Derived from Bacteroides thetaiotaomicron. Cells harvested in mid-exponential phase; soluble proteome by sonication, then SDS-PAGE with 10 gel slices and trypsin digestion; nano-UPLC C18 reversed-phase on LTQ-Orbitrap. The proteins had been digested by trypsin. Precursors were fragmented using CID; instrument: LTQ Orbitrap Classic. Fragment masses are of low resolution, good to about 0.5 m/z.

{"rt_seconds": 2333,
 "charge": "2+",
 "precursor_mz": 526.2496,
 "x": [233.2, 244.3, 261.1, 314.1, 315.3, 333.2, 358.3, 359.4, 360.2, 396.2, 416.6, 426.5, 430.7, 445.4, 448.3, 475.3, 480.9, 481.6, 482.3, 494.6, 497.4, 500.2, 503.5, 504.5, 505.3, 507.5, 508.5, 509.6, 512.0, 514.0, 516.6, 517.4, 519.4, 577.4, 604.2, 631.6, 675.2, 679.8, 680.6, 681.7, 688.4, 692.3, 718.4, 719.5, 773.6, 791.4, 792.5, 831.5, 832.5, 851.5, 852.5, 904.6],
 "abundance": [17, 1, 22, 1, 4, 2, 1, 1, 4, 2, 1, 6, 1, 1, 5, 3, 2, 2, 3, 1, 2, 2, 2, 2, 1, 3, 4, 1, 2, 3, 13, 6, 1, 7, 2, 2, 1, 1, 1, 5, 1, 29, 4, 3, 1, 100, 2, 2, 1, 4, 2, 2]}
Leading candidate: FLVDEN(deam)GEK 98%
Elemental formula: C46H70N10O18
Theoretical neutral mass: 1050.4870 Da
Mass error: -2.2 ppm
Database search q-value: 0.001
Source protein: DUF4177 domain-containing protein (GAN91_24110, A0A6A2JU51)
Protein's organism: Bacteroides thetaiotaomicron
Measured neutral mass: 1050.485 Da
Fragment annotation:
* 333.2 = y3
* 448.3 = y4
* 577.4 = y5
* 692.3 = y6
* 791.4 = y7
* 904.6 = y8
* 261.1 = b2
* 360.2 = b3
* 475.3 = b4
* 315.3 = y3-H2O
* 233.2 = a2
* 792.5 = y7 13C